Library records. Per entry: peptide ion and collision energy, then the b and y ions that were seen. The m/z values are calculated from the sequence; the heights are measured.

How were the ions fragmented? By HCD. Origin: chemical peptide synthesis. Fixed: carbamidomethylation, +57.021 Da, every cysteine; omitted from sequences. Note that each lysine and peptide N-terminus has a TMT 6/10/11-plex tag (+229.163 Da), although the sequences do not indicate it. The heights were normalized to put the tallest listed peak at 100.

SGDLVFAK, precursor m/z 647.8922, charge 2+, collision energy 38
mass=317.202, h=11.0, ann=b1
mass=374.224, h=5.0, ann=b2
mass=376.276, h=28.0, ann=y1
mass=447.313, h=25.0, ann=y2
mass=489.251, h=100.0, ann=b3
mass=594.381, h=38.0, ann=y3
mass=602.335, h=28.0, ann=b4
mass=693.450, h=16.0, ann=y4
mass=701.403, h=31.0, ann=b5
mass=806.534, h=41.0, ann=y5
mass=848.472, h=16.0, ann=b6
mass=919.509, h=9.0, ann=b7
mass=921.561, h=4.0, ann=y6
mass=978.582, h=6.0, ann=y7

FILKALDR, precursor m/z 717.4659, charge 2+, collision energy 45
mass=175.119, h=100.0, ann=y1
mass=290.146, h=6.0, ann=y2
mass=377.239, h=79.0, ann=b1
mass=403.230, h=6.0, ann=y3
mass=416.266, h=1.0, ann=y5(2+)
mass=474.267, h=12.0, ann=y4
mass=480.836, h=11.0, ann=b4(2+)
mass=490.323, h=59.0, ann=b2
mass=516.354, h=7.0, ann=b5(2+)
mass=529.350, h=2.0, ann=y7(2+)
mass=572.897, h=3.0, ann=b6(2+)
mass=603.407, h=33.0, ann=b3
mass=630.410, h=14.0, ann=b7(2+)
mass=831.525, h=7.0, ann=y5
mass=944.609, h=9.0, ann=y6
mass=960.665, h=8.0, ann=b4
mass=1031.702, h=6.0, ann=b5
mass=1057.693, h=10.0, ann=y7

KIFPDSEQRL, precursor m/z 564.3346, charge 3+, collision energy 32
mass=132.102, h=2.0, ann=y1
mass=288.203, h=2.0, ann=y2
mass=294.218, h=27.0, ann=b1(2+)
mass=350.760, h=39.0, ann=b2(2+)
mass=416.262, h=41.0, ann=y3
mass=422.712, h=7.0, ann=y7(2+)
mass=424.294, h=88.0, ann=b3(2+)
mass=496.246, h=2.0, ann=y8(2+)
mass=530.334, h=100.0, ann=b5(2+)
mass=545.304, h=3.0, ann=y4
mass=573.850, h=20.0, ann=b6(2+)
mass=587.428, h=6.0, ann=b1
mass=632.336, h=49.0, ann=y5
mass=638.371, h=70.0, ann=b7(2+)
mass=700.512, h=3.0, ann=b2
mass=702.400, h=10.0, ann=b8(2+)
mass=747.363, h=5.0, ann=y6
mass=844.416, h=44.0, ann=y7
mass=847.581, h=5.0, ann=b3
mass=991.484, h=12.0, ann=y8
mass=1104.568, h=6.0, ann=y9

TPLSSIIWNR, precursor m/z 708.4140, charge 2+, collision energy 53
mass=175.119, h=90.0, ann=y1
mass=289.162, h=18.0, ann=y2
mass=331.218, h=100.0, ann=b1
mass=351.208, h=1.0, ann=y5(2+)
mass=428.271, h=2.0, ann=b2
mass=475.241, h=13.0, ann=y3
mass=541.355, h=16.0, ann=b3
mass=588.325, h=6.0, ann=y4
mass=628.387, h=26.0, ann=b4
mass=701.409, h=2.0, ann=y5
mass=715.419, h=23.0, ann=b5
mass=788.441, h=2.0, ann=y6
mass=828.503, h=3.0, ann=b6
mass=875.473, h=4.0, ann=y7
mass=988.557, h=2.0, ann=y8
mass=1085.610, h=3.0, ann=y9

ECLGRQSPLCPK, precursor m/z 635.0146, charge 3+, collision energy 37
mass=359.213, h=15.4, ann=b1
mass=376.276, h=30.8, ann=y1
mass=423.229, h=23.1, ann=b5(2+)
mass=473.328, h=100.0, ann=y2
mass=519.243, h=15.4, ann=b2
mass=530.774, h=7.7, ann=b7(2+)
mass=632.328, h=15.4, ann=b3
mass=633.359, h=38.5, ann=y3
mass=635.842, h=15.4, ann=b9(2+)
mass=636.358, h=15.4, ann=y9(2+)
mass=689.349, h=15.4, ann=b4
mass=715.858, h=15.4, ann=b10(2+)
mass=746.443, h=7.7, ann=y4
mass=772.916, h=23.1, ann=y11(2+)
mass=843.496, h=30.8, ann=y5
mass=930.528, h=7.7, ann=y6

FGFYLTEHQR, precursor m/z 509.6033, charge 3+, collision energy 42
mass=175.119, h=23.0, ann=y1
mass=220.622, h=11.0, ann=y3(2+)
mass=303.178, h=15.0, ann=y2
mass=335.667, h=3.0, ann=y5(2+)
mass=377.239, h=12.0, ann=b1
mass=434.260, h=56.0, ann=b2
mass=440.236, h=32.0, ann=y3
mass=569.279, h=20.0, ann=y4
mass=581.328, h=100.0, ann=b3
mass=670.327, h=45.0, ann=y5
mass=744.392, h=34.0, ann=b4
mass=783.411, h=13.0, ann=y6
mass=857.476, h=4.0, ann=b5
mass=946.474, h=2.0, ann=y7

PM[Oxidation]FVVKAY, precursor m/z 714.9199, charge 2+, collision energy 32
mass=182.081, h=4.0, ann=y1
mass=327.223, h=5.0, ann=b1
mass=474.258, h=18.0, ann=b2
mass=588.864, h=65.0, ann=b6(2+)
mass=610.376, h=100.0, ann=y3
mass=621.327, h=19.0, ann=b3
mass=624.383, h=80.0, ann=b7(2+)
mass=709.445, h=85.0, ann=y4
mass=720.395, h=42.0, ann=b4
mass=808.513, h=55.0, ann=y5
mass=819.464, h=29.0, ann=b5
mass=955.581, h=69.0, ann=y6
mass=1102.617, h=5.0, ann=y7

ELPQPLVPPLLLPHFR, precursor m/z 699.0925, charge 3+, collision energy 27
mass=472.297, h=4.0, ann=b2
mass=496.806, h=4.0, ann=y8(2+)
mass=545.332, h=100.0, ann=y9(2+)
mass=556.299, h=4.0, ann=y4
mass=594.866, h=2.0, ann=y10(2+)
mass=669.383, h=2.0, ann=y5
mass=697.408, h=29.0, ann=b4
mass=699.935, h=1.0, ann=y12(2+)
mass=782.467, h=1.0, ann=y6
mass=907.545, h=9.0, ann=b6
mass=992.604, h=6.0, ann=y8
mass=1006.613, h=31.0, ann=b7
mass=1089.657, h=37.0, ann=y9
mass=1188.725, h=3.0, ann=y10

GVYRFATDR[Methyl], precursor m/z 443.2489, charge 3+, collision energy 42
mass=189.135, h=100.0, ann=y1
mass=287.192, h=38.0, ann=b1
mass=304.162, h=9.0, ann=y2
mass=353.216, h=9.0, ann=b4(2+)
mass=386.260, h=60.0, ann=b2
mass=390.212, h=2.0, ann=y6(2+)
mass=405.209, h=18.0, ann=y3
mass=426.750, h=2.0, ann=b5(2+)
mass=462.269, h=1.0, ann=b6(2+)
mass=471.743, h=2.0, ann=y7(2+)
mass=476.246, h=27.0, ann=y4
mass=512.792, h=1.0, ann=b7(2+)
mass=549.323, h=14.0, ann=b3
mass=570.306, h=2.0, ann=b8(2+)
mass=623.315, h=22.0, ann=y5

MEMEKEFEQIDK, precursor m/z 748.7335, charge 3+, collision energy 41
mass=361.211, h=23.0, ann=b1
mass=376.276, h=100.0, ann=y1
mass=490.253, h=33.0, ann=b2
mass=491.303, h=22.0, ann=y2
mass=604.387, h=21.0, ann=y3
mass=618.822, h=20.0, ann=b6(2+)
mass=621.294, h=15.0, ann=b3
mass=692.356, h=21.0, ann=b7(2+)
mass=732.445, h=12.0, ann=y4
mass=747.932, h=6.0, ann=y8(2+)
mass=750.336, h=23.0, ann=b4
mass=756.878, h=25.0, ann=b8(2+)
mass=820.907, h=18.0, ann=b9(2+)
mass=861.488, h=8.0, ann=y5
mass=877.974, h=5.0, ann=y10(2+)
mass=1008.556, h=15.0, ann=y6

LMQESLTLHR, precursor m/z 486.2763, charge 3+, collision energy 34
mass=175.119, h=30.0, ann=y1
mass=263.658, h=10.0, ann=y4(2+)
mass=312.178, h=22.0, ann=y2
mass=343.254, h=37.0, ann=b1
mass=425.262, h=29.0, ann=y3
mass=474.295, h=64.0, ann=b2
mass=526.310, h=100.0, ann=y4
mass=602.353, h=47.0, ann=b3
mass=639.394, h=33.0, ann=y5
mass=726.426, h=45.0, ann=y6
mass=731.396, h=38.0, ann=b4
mass=818.428, h=28.0, ann=b5
mass=855.468, h=19.0, ann=y7

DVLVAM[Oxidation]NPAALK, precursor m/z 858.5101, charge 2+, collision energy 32
mass=345.197, h=30.0, ann=b1
mass=376.276, h=100.0, ann=y1
mass=444.266, h=40.0, ann=b2
mass=489.360, h=40.0, ann=y2
mass=557.350, h=65.0, ann=b3
mass=560.397, h=20.0, ann=y3
mass=656.418, h=60.0, ann=b4
mass=727.455, h=45.0, ann=b5
mass=728.487, h=60.0, ann=y5
mass=842.530, h=20.0, ann=y6
mass=874.491, h=10.0, ann=b6
mass=988.534, h=10.0, ann=b7
mass=989.565, h=10.0, ann=y7
mass=1060.602, h=15.0, ann=y8
mass=1159.671, h=5.0, ann=y9
mass=1272.755, h=5.0, ann=y10
mass=1340.745, h=5.0, ann=b11

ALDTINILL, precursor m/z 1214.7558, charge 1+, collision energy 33
mass=245.186, h=1.0, ann=y2
mass=301.207, h=18.0, ann=b1
mass=414.291, h=16.0, ann=b2
mass=529.318, h=72.0, ann=b3
mass=585.397, h=1.0, ann=y5
mass=630.366, h=61.0, ann=b4
mass=743.450, h=38.0, ann=b5
mass=857.493, h=100.0, ann=b6
mass=970.577, h=46.0, ann=b7
mass=1083.661, h=19.0, ann=b8

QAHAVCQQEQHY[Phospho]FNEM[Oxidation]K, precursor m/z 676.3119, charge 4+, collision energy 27
mass=283.666, h=45.0, ann=b3(2+)
mass=319.185, h=93.0, ann=b4(2+)
mass=326.681, h=12.0, ann=y3(2+)
mass=368.719, h=66.0, ann=b5(2+)
mass=376.276, h=40.0, ann=y1
mass=383.702, h=11.0, ann=y4(2+)
mass=429.266, h=9.0, ann=b2
mass=448.734, h=39.0, ann=b6(2+)
mass=512.763, h=18.0, ann=b7(2+)
mass=516.251, h=21.0, ann=b11(3+)
mass=523.311, h=36.0, ann=y2
mass=566.325, h=21.0, ann=b3
mass=576.793, h=30.0, ann=b8(2+)
mass=597.261, h=100.0, ann=b12(3+)
mass=641.314, h=40.0, ann=b9(2+)
mass=646.284, h=39.0, ann=b13(3+)
mass=647.280, h=9.0, ann=y7(2+)
mass=684.298, h=73.0, ann=b14(3+)
mass=705.343, h=16.0, ann=b10(2+)
mass=727.312, h=35.0, ann=b15(3+)
mass=736.430, h=11.0, ann=b5
mass=766.397, h=20.0, ann=y4
mass=776.324, h=20.0, ann=b16(3+)
mass=839.860, h=12.0, ann=y10(2+)
mass=895.388, h=34.0, ann=b12(2+)
mass=913.465, h=17.0, ann=y5
mass=968.922, h=16.0, ann=b13(2+)
mass=983.905, h=38.0, ann=y12(2+)
mass=1025.943, h=16.0, ann=b14(2+)
mass=1033.439, h=15.0, ann=y13(2+)
mass=1068.958, h=11.0, ann=y14(2+)